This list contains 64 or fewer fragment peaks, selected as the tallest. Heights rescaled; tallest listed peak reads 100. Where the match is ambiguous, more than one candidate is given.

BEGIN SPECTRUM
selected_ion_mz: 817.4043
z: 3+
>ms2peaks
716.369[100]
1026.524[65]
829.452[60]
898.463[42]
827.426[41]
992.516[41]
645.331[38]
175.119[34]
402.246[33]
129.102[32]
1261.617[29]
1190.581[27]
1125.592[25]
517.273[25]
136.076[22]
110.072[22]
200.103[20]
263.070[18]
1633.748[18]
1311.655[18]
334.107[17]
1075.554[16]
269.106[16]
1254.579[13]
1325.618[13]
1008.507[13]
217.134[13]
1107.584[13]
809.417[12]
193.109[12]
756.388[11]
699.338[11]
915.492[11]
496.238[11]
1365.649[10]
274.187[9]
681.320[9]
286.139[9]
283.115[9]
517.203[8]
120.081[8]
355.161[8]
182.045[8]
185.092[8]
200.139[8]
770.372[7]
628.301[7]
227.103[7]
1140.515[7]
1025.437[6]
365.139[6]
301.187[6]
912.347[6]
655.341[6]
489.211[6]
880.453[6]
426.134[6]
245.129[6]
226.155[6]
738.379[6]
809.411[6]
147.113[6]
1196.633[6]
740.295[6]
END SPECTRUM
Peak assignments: {"y6": 716.369, "b10": 1026.524, "y7": 829.452, "b9": 898.463, "b8": 827.426, "y8": 992.516, "y5": 645.331, "y1": 175.119, "y3": 402.246, "y11-CH4SO": 1261.617, "y10-CH4SO": 1190.581, "b11": 1125.592, "y4": 517.273, "imm. Y": 136.076, "int QA": 200.103, "int DM[Oxidation]": 263.070, "b13": 1311.655, "int ADM[Oxidation]": 334.107, "y9-CH4SO": 1075.554, "y10": 1254.579, "y11": 1325.618, "b10-H2O": 1008.507, "b11-H2O": 1107.584, "b8-H2O": 809.417, "b7": 756.388, "y6-NH3": 699.338, "y2": 274.187, "int VAD": 286.139, "int PEQ": 355.161, "y5-NH3": 628.301, "int PE": 227.103, "b6": 655.341, "b9-H2O": 880.453, "int DM[Oxidation]Y": 426.134, "b2": 226.155, "b7-H2O": 738.379, "b12": 1196.633}
Ranked matches:
- KPEQATTAAQVADM[Oxidation]YLAQDQVR, almost certain
Modified residues: oxidation on M14; Formula: C103H168N30O37S; Calculated monoisotopic mass: 2449.1907 Da; Precursor error: +0.1 ppm; Matched intensity: 76%; Backbone bonds with an ion: 17 of 21; Residues whose order the peaks leave open: K1-P2, E3-T6

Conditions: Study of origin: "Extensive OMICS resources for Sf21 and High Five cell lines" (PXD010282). The study's record names Spodoptera frugiperda and Trichoplusia ni. Recorded for this sample: strain: Sf21; material: cells; extract: tryptic peptides, high pH reversed-phase prefractionated; method: MaxQuant Andromeda peak list, HCD FTMS. Protease used: trypsin. Fragment m/z values are singly charged equivalents where a charge could be assigned, and as recorded otherwise.